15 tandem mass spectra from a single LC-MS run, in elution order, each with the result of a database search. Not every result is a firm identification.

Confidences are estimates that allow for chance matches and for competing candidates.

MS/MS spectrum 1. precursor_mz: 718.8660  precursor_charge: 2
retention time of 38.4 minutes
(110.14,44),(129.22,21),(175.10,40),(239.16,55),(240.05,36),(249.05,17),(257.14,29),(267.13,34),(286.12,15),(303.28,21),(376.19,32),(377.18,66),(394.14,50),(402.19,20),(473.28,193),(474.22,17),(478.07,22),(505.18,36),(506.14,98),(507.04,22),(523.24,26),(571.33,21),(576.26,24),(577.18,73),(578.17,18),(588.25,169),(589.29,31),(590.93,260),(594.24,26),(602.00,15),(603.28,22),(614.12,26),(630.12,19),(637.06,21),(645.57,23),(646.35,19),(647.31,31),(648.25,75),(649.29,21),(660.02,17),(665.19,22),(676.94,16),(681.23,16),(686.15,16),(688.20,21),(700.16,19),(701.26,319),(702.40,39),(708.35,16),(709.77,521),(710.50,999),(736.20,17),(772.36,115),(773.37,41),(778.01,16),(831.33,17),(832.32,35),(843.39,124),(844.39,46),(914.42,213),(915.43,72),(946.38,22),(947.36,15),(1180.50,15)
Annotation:
m/z 175.10: y1 +R
m/z 402.19: y3 +VQ
m/z 473.28: y4 +A
m/z 588.25: y5 +N[Deamidated]
m/z 701.26: y6 +L
m/z 772.36: y7 +A
m/z 843.39: y8 +A
m/z 914.42: y9 +A
m/z 590.93: y11++ +HE
m/z 257.14: b2 +QQ
m/z 394.14: b3 +H
m/z 523.24: b4 +E
m/z 594.24: b5 +A
m/z 665.19: b6 +A
m/z 571.33: y5-NH3
m/z 239.16: b2-H2O
m/z 376.19: b3-H2O
m/z 377.18: b3-NH3
m/z 505.18: b4-H2O
m/z 506.14: b4-NH3
m/z 576.26: b5-H2O
m/z 577.18: b5-NH3
m/z 647.31: b6-H2O
m/z 648.25: b6-NH3
m/z 831.33: b8-H2O
m/z 832.32: b8-NH3
m/z 946.38: b9-H2O
m/z 709.77: precursor-H2O++
m/z 110.14: imm. H
m/z 474.22: y4 isotope
m/z 507.04: b4-NH3 isotope
m/z 578.17: b5-NH3 isotope
m/z 589.29: y5 isotope
m/z 649.29: b6-NH3 isotope
m/z 702.40: y6 isotope
m/z 773.37: y7 isotope
m/z 844.39: y8 isotope
m/z 915.43: y9 isotope
Likeliest peptide: QQHEAAALN[Deamidated]AVQR
Confidence in the match: secure, 98%
Molecular formula: C59H97N21O21; Calculated mass: 1435.7168 Da; Error: +0.5 ppm; Cleavages seen: 10 of 12

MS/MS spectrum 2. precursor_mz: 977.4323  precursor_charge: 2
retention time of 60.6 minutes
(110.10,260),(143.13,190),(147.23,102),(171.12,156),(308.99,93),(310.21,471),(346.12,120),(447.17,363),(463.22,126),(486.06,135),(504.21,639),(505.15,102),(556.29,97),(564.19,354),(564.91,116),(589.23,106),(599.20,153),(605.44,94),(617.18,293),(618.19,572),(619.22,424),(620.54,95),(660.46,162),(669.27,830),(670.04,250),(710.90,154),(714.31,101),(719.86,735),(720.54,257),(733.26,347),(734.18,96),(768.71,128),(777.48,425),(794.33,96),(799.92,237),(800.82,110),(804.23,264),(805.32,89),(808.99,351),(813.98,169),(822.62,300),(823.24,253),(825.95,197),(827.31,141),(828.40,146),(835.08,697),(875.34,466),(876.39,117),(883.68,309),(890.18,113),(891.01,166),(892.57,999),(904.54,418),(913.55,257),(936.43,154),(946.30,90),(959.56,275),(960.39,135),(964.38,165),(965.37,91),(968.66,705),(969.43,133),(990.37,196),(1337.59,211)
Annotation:
m/z 310.21: y2 +YK
m/z 447.17: y3 +H
m/z 504.21: y4 +G
m/z 733.26: y6 +NN[Deamidated]
m/z 804.23: y7 +A
m/z 875.34: y8 +A
m/z 990.37: y9 +D
m/z 564.19: y10++ +H
m/z 1337.59: y12 +PL
m/z 669.27: y12++
m/z 719.86: y13++ +T
m/z 777.48: y14++ +D
m/z 835.08: y15++ +D
m/z 892.57: y16++ +D
m/z 171.12: b2 +GL
m/z 617.18: b6
m/z 714.31: b7 +P
m/z 827.31: b8 +L
m/z 964.38: b9 +H
m/z 904.54: b17++
m/z 710.90: y13-H2O++
m/z 825.95: y15-H2O++
m/z 599.20: b6-H2O
m/z 946.30: b9-H2O
m/z 143.13: a2
m/z 589.23: a6
m/z 936.43: a9
m/z 968.66: precursor-H2O++
m/z 110.10: imm. H
m/z 505.15: y4 isotope
m/z 734.18: y6 isotope
m/z 805.32: y7 isotope
m/z 876.39: y8 isotope
m/z 965.37: b9 isotope
Likeliest peptide: GLDDDTPLHDAANN[Deamidated]GHYK
Confidence in the match: favoured, 80%
Other contenders: GLDDDTPLHDAAN[Deamidated]NGHYK, outside chance, 15%
The peaks do not settle the modification site.

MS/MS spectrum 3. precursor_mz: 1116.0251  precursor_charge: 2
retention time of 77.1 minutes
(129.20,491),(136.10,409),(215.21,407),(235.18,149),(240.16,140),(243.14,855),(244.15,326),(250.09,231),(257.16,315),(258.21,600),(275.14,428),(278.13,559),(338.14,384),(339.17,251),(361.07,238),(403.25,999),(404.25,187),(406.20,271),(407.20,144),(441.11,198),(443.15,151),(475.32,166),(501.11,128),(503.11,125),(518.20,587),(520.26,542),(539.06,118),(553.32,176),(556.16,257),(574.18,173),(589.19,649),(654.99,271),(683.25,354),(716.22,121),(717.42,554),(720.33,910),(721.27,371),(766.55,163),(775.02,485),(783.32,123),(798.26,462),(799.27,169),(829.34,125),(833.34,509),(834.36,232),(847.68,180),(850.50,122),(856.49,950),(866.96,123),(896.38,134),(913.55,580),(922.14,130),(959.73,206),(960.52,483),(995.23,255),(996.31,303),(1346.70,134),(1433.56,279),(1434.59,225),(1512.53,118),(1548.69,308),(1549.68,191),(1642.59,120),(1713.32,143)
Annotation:
m/z 275.14: y2 +QK
m/z 403.25: y3 +K
m/z 518.20: y4 +D
m/z 589.19: y5 +A
m/z 720.33: y6 +M
m/z 833.34: y7 +I
m/z 996.31: y8 +Y
m/z 1346.70: y11 +HNV
m/z 1433.56: y12 +S
m/z 717.42: y12++
m/z 1548.69: y13 +N[Deamidated]
m/z 775.02: y13++
m/z 856.49: y14++ +Y
m/z 913.55: y15++ +N
m/z 995.23: y16++ +Y
m/z 243.14: b2 +LE
m/z 406.20: b3 +Y
m/z 520.26: b4 +N
m/z 683.25: b5 +Y
m/z 798.26: b6 +N[Deamidated]
m/z 1642.59: b13
m/z 257.16: y2-H2O
m/z 503.11: b4-NH3
m/z 215.21: a2
m/z 136.10: imm. Y
m/z 404.25: y3 isotope
m/z 721.27: y6 isotope
m/z 799.27: b6 isotope
m/z 834.36: y7 isotope
m/z 1434.59: y12 isotope
m/z 1549.68: y13 isotope
Likeliest peptide: LEYNYN[Deamidated]SHNVYIMADKQK
Confidence in the match: probable, 95%
Molecular formula: C99H147N25O32S; Calculated mass: 2230.0365 Da; Error: -0.4 ppm; Cleavages seen: 13 of 17

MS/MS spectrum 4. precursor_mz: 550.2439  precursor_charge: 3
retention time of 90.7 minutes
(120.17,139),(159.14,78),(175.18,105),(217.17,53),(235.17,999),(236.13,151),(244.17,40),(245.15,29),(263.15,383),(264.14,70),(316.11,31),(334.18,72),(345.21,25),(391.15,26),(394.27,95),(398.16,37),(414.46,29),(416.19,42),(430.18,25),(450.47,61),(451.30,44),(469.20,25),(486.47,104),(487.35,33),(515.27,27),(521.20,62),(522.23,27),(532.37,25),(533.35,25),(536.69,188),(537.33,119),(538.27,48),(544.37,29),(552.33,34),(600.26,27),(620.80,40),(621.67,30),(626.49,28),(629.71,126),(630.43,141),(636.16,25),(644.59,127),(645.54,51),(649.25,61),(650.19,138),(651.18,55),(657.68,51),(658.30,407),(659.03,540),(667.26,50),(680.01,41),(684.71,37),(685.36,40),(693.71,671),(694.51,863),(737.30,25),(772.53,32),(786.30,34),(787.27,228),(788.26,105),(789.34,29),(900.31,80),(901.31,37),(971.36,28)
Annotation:
m/z 175.18: y1 +R
m/z 521.20: y4 +AC[Carbamidomethyl]N[Deamidated]
m/z 650.19: y5 +E
m/z 787.27: y6 +H
m/z 394.27: y6++
m/z 900.31: y7 +L
m/z 971.36: y8 +A
m/z 486.47: y8++
m/z 536.69: y9++ +T
m/z 629.71: y10++ +W
m/z 658.30: y11++ +G
m/z 693.71: y12++ +A
m/z 263.15: b2 +DF
m/z 334.18: b3 +A
m/z 391.15: b4 +G
m/z 600.26: b11++
m/z 316.11: b3-H2O
m/z 235.17: a2
m/z 120.17: imm. F
m/z 159.14: imm. W
m/z 522.23: y4 isotope
m/z 651.18: y5 isotope
m/z 788.26: y6 isotope
m/z 901.31: y7 isotope
Likeliest peptide: DFAGWTALHEAC[Carbamidomethyl]N[Deamidated]R
Confidence in the match: secure, 99%
Molecular formula: C71H101N21O23S; Calculated mass: 1647.7100 Da; Error: -0.1 ppm; Cleavages seen: 11 of 13

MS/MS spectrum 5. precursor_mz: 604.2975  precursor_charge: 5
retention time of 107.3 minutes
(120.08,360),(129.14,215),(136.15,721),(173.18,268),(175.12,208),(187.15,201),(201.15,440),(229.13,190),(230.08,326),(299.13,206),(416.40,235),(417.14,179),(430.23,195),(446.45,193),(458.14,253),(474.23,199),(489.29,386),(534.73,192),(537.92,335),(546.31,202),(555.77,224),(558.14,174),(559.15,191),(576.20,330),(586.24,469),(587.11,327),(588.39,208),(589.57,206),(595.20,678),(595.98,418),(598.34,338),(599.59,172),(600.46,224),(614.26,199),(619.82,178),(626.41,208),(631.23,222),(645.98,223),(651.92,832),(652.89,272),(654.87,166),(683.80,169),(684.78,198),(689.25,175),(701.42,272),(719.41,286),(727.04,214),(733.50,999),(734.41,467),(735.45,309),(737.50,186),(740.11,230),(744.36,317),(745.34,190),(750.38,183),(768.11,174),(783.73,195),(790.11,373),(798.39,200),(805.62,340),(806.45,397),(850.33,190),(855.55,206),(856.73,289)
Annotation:
m/z 416.40: y3 +LRK
m/z 537.92: y8++
m/z 651.92: y10++ +LD
m/z 733.50: y11++ +Y
m/z 229.13: b2 +VE
m/z 631.23: b6
m/z 626.41: b12++
m/z 654.87: b13++ +G
m/z 719.41: b14++ +E
m/z 129.14: y1-H2O
m/z 798.39: y6-NH3
m/z 645.98: b13-H2O++
m/z 201.15: a2
m/z 750.38: b7-H2O or y19+++
m/z 600.46: precursor-H2O^5
m/z 136.15: imm. Y
Likeliest peptide: VEESGEHVILGTGELYLDC[Carbamidomethyl]VM[Oxidation]HDLRK isolated at M+2
Confidence in the match: secure, 99%
Molecular formula: C129H207N35O44S2; Calculated mass: 3014.4478 Da; Cleavages seen: 9 of 25

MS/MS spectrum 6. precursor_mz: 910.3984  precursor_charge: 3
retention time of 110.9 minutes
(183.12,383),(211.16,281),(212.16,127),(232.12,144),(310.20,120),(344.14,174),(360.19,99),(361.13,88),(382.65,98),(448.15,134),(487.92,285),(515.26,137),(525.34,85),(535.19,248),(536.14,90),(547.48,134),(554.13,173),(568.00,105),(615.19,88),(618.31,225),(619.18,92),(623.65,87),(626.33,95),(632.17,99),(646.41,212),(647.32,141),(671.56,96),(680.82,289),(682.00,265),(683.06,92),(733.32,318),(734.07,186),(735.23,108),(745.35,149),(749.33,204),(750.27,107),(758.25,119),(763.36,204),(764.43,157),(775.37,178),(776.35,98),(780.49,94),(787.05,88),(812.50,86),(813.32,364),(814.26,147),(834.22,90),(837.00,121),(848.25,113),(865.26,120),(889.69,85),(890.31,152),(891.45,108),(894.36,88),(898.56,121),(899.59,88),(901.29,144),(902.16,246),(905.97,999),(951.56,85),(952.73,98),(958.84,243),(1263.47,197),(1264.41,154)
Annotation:
m/z 232.12: y2 +GR
m/z 361.13: y3 +E
m/z 448.15: y4 +S
m/z 535.19: y5 +S
m/z 813.32: y7 +MM[Oxidation]
m/z 733.32: y13++
m/z 515.26: b5
m/z 646.41: b6 +M
m/z 775.37: b7 +E
m/z 890.31: b8 +D
m/z 1263.47: b11 +DEE
m/z 680.82: b12++ +P
m/z 787.05: b14++ +IV
m/z 958.84: b17++ +EDV
m/z 344.14: y3-NH3
m/z 894.36: y8-H2O
m/z 618.31: a6
m/z 536.14: y5 isotope
m/z 776.35: b7 isotope
m/z 814.26: y7 isotope
m/z 891.45: b8 isotope
m/z 1264.41: b11 isotope
Likeliest peptide: RGTSLMEDDEEPIVEDVMM[Oxidation]SSEGR isolated at M+1
Confidence in the match: probable, 85%
Other contenders: RGTSLMEDDEEPIVEDVM[Oxidation]MSSEGR isolated at M+1, outside chance, 15%
The peaks do not settle the modification site.
Molecular formula: C108H178N30O46S3; Calculated mass: 2727.1674 Da; Cleavages seen: 12 of 23

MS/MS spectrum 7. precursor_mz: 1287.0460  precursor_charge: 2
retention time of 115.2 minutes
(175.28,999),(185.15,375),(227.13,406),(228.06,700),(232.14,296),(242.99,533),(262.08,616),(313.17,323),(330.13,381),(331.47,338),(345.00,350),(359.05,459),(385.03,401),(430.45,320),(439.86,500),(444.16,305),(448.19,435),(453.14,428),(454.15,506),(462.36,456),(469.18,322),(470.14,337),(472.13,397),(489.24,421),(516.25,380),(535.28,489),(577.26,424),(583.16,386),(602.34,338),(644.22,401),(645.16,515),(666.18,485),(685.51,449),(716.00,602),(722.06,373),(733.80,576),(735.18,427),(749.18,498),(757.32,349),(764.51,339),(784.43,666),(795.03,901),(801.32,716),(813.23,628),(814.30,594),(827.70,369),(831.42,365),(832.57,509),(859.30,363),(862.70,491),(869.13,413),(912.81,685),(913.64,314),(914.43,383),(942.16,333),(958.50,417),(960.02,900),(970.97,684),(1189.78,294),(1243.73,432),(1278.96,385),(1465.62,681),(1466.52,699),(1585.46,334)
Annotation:
m/z 175.28: y1 +R
m/z 232.14: y2 +G
m/z 448.19: y4 +SE
m/z 535.28: y5 +S
m/z 666.18: y6 +M
m/z 813.23: y7 +M[Oxidation]
m/z 1465.62: y13
m/z 359.05: b4
m/z 228.06: b3-H2O
m/z 472.13: b5-H2O
m/z 1466.52: y13 isotope
Likeliest peptide: GTSLMEDDEEPIVEDVM[Oxidation]MSSEGR isolated at M+1
Confidence in the match: favoured, 80%
Other contenders: GTSLMEDDEEPIVEDVMM[Oxidation]SSEGR isolated at M+1, outside chance, 10%
The peaks do not settle the modification site.

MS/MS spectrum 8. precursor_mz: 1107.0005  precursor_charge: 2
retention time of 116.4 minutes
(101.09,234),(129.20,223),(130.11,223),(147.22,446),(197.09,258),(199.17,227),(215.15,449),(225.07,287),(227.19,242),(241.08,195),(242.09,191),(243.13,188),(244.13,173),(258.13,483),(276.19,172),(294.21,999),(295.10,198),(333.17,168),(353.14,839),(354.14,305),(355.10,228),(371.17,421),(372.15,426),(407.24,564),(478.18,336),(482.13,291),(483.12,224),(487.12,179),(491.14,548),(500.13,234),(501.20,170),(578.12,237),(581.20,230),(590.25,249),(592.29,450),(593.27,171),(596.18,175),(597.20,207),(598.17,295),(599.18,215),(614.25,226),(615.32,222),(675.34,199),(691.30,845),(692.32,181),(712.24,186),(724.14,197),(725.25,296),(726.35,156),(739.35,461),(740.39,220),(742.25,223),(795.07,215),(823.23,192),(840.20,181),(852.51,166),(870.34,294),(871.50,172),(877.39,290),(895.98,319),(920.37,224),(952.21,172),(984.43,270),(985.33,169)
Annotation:
m/z 147.22: y1 +K
m/z 294.21: y2 +F
m/z 407.24: y3 +I
m/z 478.18: y4 +A
m/z 592.29: y5 +N
m/z 739.35: y6 +M[Oxidation]
m/z 870.34: y7 +M
m/z 984.43: y8 +N
m/z 243.13: b2 +EL
m/z 371.17: b3 +Q
m/z 500.13: b4 +E
m/z 614.25: b5 +N
m/z 742.25: b6 +Q
m/z 276.19: y2-H2O
m/z 225.07: b2-H2O
m/z 353.14: b3-H2O
m/z 482.13: b4-H2O
m/z 596.18: b5-H2O
m/z 597.20: b5-NH3
m/z 725.25: b6-NH3
m/z 215.15: a2
m/z 593.27: y5 isotope
m/z 726.35: b6-NH3 isotope
m/z 740.39: y6 isotope
m/z 871.50: y7 isotope
m/z 985.33: y8 isotope
Likeliest peptide: ELQENQDEIENMM[Oxidation]NAIFK isolated at M+1
Confidence in the match: probable, 95%
Molecular formula: C92H146N24O35S2; Calculated mass: 2210.9824 Da; Cleavages seen: 13 of 17

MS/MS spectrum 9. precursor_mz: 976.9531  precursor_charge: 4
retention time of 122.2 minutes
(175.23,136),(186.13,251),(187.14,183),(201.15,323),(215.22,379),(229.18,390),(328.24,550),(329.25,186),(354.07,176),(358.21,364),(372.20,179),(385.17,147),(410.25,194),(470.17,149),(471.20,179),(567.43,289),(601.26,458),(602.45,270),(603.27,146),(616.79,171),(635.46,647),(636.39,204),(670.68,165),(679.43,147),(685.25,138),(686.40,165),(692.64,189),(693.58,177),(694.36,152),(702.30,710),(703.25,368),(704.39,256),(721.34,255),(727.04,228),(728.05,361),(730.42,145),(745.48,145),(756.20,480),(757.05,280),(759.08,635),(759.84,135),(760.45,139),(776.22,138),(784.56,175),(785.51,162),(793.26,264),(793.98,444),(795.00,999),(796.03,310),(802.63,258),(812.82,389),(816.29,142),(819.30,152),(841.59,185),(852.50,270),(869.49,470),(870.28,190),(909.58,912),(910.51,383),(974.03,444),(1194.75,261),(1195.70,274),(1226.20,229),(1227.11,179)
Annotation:
m/z 175.23: y1 +R
m/z 819.30: y6
m/z 410.25: y6++
m/z 635.46: y10++
m/z 721.34: y12++ +GD
m/z 795.00: y13++ +F
m/z 852.50: y14++ +D
m/z 909.58: y15++ +N
m/z 974.03: y16++ +E
m/z 1194.75: y20++
m/z 1226.20: y31+++
m/z 229.18: b2 +VE
m/z 358.21: b3 +E
m/z 471.20: b4 +I
m/z 567.43: b9++
m/z 616.79: b10++ +V
m/z 702.30: b12++ +GN
m/z 759.08: b13++ +I
m/z 802.63: b14++ +S
m/z 201.15: a2
m/z 686.40: y5-H2O or y17-H2O+++
Likeliest peptide: VEEITM[Oxidation]REEVGNISILQENDFGDFGMDDREIMR isolated at M+1
Confidence in the match: secure, 98%
Molecular formula: C163H259N45O60S3; Calculated mass: 3902.7761 Da; Cleavages seen: 16 of 32

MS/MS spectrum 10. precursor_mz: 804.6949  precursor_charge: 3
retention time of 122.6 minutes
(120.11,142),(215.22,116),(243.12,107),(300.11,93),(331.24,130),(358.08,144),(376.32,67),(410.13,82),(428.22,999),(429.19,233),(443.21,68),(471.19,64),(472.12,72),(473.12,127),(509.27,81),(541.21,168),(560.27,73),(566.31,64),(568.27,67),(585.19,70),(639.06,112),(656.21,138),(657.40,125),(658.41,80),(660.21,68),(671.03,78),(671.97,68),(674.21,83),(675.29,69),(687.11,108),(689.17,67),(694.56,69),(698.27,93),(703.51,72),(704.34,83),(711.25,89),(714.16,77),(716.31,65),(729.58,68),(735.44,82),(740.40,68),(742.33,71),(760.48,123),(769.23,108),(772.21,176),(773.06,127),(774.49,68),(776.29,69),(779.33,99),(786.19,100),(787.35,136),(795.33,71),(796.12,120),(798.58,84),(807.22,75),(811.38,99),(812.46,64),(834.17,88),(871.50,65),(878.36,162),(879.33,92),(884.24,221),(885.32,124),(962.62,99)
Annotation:
m/z 331.24: y3 +PSK
m/z 428.22: y4 +P
m/z 541.21: y5 +L
m/z 656.21: y6 +D
m/z 769.23: y7 +I
m/z 698.27: y12++
m/z 243.12: b2 +IE
m/z 358.08: b3 +D
m/z 471.19: b4 +L
m/z 585.19: b5 +N
m/z 714.16: b6 +E
m/z 878.36: b15++
m/z 410.13: y4-H2O
m/z 568.27: b5-NH3
m/z 884.24: y8 or b8-H2O
m/z 798.58: precursor-H2O+++
m/z 120.11: imm. F
m/z 429.19: y4 isotope
Likeliest peptide: IEDLNEGMDFDTM[Oxidation]DIDLPPSK isolated at M+1
Confidence in the match: favoured, 80%
Other contenders: IEDLNEGM[Oxidation]DFDTMDIDLPPSK isolated at M+1, outside chance, 15%
The peaks do not settle the modification site.

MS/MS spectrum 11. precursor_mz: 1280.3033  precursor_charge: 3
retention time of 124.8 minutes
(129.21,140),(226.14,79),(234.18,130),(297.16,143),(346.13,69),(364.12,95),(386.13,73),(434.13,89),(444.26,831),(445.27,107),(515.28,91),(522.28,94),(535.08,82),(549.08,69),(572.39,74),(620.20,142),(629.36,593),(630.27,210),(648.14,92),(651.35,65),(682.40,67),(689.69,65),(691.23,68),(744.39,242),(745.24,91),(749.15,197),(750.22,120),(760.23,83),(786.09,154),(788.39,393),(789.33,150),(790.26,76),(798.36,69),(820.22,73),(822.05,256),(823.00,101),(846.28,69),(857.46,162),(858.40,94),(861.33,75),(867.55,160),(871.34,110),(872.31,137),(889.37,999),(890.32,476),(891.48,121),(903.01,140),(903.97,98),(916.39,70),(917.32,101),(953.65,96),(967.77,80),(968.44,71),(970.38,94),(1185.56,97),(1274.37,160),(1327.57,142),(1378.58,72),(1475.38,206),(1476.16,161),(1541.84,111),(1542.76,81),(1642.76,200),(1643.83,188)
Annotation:
m/z 234.18: y2 +SK
m/z 444.26: y4 +PL
m/z 572.39: y5 +K
m/z 629.36: y6 +G
m/z 744.39: y7 +D
m/z 857.46: y8 +L
m/z 1378.58: y13
m/z 1541.84: y14 +Y
m/z 1642.76: y15 +T
m/z 822.05: y15++
m/z 1327.57: y23++
m/z 1475.38: y26++ +PQA
m/z 515.28: b4
m/z 788.39: b6 +C[Carbamidomethyl]I
m/z 889.37: b7 +T
m/z 1185.56: b10 +PQA
m/z 786.09: b13++ +PQC[Carbamidomethyl]
m/z 867.55: b14++ +Y
m/z 967.77: b16++ +AE
m/z 872.31: b7-NH3
m/z 968.44: b8-H2O
m/z 871.34: y16++ or b7-H2O
m/z 630.27: y6 isotope
m/z 745.24: y7 isotope
m/z 789.33: b6 isotope
m/z 858.40: y8 isotope
m/z 890.32: b7 isotope
m/z 1643.83: y15 isotope
Likeliest peptide: KILC[Carbamidomethyl]C[Carbamidomethyl]ITPQAPQC[Carbamidomethyl]YAEYVTYTGSYLLDGKPLSK isolated at M+1
Confidence in the match: secure, 99%
Molecular formula: C172H269N41O52S3; Calculated mass: 3836.8827 Da; Cleavages seen: 16 of 32

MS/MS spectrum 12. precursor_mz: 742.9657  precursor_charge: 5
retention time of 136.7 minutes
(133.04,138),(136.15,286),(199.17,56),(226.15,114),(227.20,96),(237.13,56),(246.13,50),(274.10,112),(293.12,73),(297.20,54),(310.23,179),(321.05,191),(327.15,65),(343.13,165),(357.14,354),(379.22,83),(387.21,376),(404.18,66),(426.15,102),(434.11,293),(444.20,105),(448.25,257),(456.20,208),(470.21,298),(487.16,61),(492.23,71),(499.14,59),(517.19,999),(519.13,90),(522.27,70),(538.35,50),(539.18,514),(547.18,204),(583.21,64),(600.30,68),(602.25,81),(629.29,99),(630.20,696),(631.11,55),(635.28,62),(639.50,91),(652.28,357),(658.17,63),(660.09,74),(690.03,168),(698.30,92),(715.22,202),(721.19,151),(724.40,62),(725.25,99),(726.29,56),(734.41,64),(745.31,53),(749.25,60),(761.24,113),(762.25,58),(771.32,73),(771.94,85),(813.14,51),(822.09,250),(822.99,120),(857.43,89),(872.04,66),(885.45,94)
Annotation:
m/z 444.20: y4
m/z 629.29: y6 +GK
m/z 857.43: y8 +LD
m/z 639.50: y12++
m/z 690.03: y13++ +T
m/z 771.32: y14++ +Y
m/z 822.09: y15++ +T
m/z 387.21: b3 +ILC[Carbamidomethyl]
m/z 547.18: b4 +C[Carbamidomethyl]
m/z 660.09: b5 +I
m/z 761.24: b6 +T
m/z 426.15: y4-H2O
m/z 199.17: a2
m/z 136.15: imm. Y
m/z 762.25: b6 isotope
Likeliest peptide: ILC[Carbamidomethyl]C[Carbamidomethyl]ITPQAPQC[Carbamidomethyl]YAEYVTYTGSYLLDGKPLSK isolated at M+1
Confidence in the match: probable, 90%
Molecular formula: C166H257N39O51S3; Calculated mass: 3708.7878 Da; Cleavages seen: 11 of 31

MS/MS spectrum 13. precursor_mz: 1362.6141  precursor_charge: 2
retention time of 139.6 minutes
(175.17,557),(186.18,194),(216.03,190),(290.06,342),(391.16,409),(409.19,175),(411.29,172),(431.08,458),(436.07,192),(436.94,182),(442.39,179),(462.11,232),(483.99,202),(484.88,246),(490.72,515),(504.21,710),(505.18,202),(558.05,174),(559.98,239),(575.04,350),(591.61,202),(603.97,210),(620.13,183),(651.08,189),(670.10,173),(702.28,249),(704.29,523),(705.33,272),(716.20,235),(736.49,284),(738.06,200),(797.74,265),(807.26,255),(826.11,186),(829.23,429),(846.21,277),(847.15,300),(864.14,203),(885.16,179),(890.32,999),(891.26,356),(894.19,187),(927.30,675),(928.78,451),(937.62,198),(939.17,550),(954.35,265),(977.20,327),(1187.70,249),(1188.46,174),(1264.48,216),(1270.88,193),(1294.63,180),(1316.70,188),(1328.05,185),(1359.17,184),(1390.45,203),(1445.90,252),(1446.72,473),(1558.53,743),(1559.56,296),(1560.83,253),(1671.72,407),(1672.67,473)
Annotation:
m/z 175.17: y1 +R
m/z 290.06: y2 +D
m/z 391.16: y3 +T
m/z 504.21: y4 +L
m/z 575.04: y5 +A
m/z 704.29: y6 +E
m/z 890.32: y8 +GE
m/z 977.20: y9 +S
m/z 1316.70: y12 +EPL
m/z 1558.53: y14 +LE
m/z 1671.72: y15 +L
m/z 431.08: b3 +DWE
m/z 738.06: b5 +C[Carbamidomethyl]M[Oxidation]
m/z 939.17: b7 +NS
m/z 1390.45: b11-NH3
m/z 505.18: y4 isotope
m/z 705.33: y6 isotope
m/z 891.26: y8 isotope
m/z 1559.56: y14 isotope
m/z 1672.67: y15 isotope
Likeliest peptide: DWEC[Carbamidomethyl]M[Oxidation]NSLLLEEPLSGEEALTDR isolated at M+1
Confidence in the match: secure, 99%
Molecular formula: C114H179N29O44S2; Calculated mass: 2722.2102 Da; Cleavages seen: 14 of 22

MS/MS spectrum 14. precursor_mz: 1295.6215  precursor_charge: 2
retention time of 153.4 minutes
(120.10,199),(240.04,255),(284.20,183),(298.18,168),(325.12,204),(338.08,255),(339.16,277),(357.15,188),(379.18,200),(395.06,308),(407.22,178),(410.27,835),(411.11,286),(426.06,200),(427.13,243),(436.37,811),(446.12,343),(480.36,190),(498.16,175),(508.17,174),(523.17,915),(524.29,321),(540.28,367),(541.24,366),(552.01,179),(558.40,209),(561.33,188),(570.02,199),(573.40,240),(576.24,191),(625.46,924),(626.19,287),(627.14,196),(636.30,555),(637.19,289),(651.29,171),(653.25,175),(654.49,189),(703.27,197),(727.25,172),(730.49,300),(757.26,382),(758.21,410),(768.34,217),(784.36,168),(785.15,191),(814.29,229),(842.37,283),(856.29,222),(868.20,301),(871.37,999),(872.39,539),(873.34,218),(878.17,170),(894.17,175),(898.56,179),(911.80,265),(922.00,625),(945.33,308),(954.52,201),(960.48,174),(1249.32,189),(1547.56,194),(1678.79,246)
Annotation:
m/z 446.12: y4
m/z 561.33: y5 +D
m/z 757.26: y7 +PV
m/z 1547.56: y15
m/z 1678.79: y16 +M
m/z 427.13: b4
m/z 540.28: b5 +L
m/z 653.25: b6 +L
m/z 784.36: b7 +M
m/z 960.48: y18-H2O++
m/z 240.04: b2-NH3
m/z 338.08: b3-H2O
m/z 339.16: b3-NH3
m/z 523.17: b5-NH3
m/z 636.30: b6-NH3
m/z 524.29: b5-NH3 isotope
m/z 637.19: b6-NH3 isotope
Likeliest peptide: QQVALLMQMTAEESAN[Deamidated]SPVDTTPK
Confidence in the match: uncertain, 50%
Other contenders: Q[Deamidated]QVALLMQMTAEESANSPVDTTPK, outside chance, 15%; QQ[Deamidated]VALLMQMTAEESANSPVDTTPK, outside chance, 10%; other, outside chance, 25%
The peaks do not settle the modification site.

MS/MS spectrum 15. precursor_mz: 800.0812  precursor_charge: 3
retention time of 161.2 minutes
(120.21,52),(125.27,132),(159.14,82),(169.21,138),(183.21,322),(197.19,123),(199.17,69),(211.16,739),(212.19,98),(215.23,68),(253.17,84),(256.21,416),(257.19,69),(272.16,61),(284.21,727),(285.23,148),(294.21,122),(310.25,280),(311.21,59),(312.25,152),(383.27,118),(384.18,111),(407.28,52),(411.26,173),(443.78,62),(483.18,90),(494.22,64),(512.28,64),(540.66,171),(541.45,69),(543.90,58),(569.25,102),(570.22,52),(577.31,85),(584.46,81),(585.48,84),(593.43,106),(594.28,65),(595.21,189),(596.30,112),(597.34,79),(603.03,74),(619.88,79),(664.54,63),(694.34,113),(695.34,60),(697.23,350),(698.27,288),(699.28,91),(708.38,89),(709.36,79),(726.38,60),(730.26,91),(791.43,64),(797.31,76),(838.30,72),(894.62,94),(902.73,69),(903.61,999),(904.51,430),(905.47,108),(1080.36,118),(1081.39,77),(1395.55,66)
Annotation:
m/z 512.28: y4
m/z 1395.55: y12
m/z 903.61: y16++
m/z 211.16: b2 +LP
m/z 310.25: b3 +V
m/z 407.28: b4 +P
m/z 593.43: b5 +W
m/z 791.43: b7 +PT
m/z 494.22: y4-H2O
m/z 894.62: y16-H2O++
m/z 543.90: b10-H2O++
m/z 183.21: a2
m/z 120.21: imm. F
m/z 159.14: imm. W
Likeliest peptide: LPVPWPTLVTTFSYGVQCFSR
Confidence in the match: favoured, 75%
Other contenders: other, outside chance, 25%

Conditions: Origin (species): Mus musculus. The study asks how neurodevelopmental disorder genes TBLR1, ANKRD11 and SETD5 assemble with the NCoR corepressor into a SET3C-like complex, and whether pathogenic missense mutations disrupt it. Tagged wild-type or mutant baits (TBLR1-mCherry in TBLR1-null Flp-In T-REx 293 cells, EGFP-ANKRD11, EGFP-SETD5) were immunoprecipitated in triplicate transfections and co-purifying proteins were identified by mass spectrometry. Sample conditions: material: cells; treatment: bait: wild-type EGFP-ANKRD11. Digest: trypsin. Fragmented by HCD. Low-resolution MS/MS; allow 0.5 m/z on fragment masses.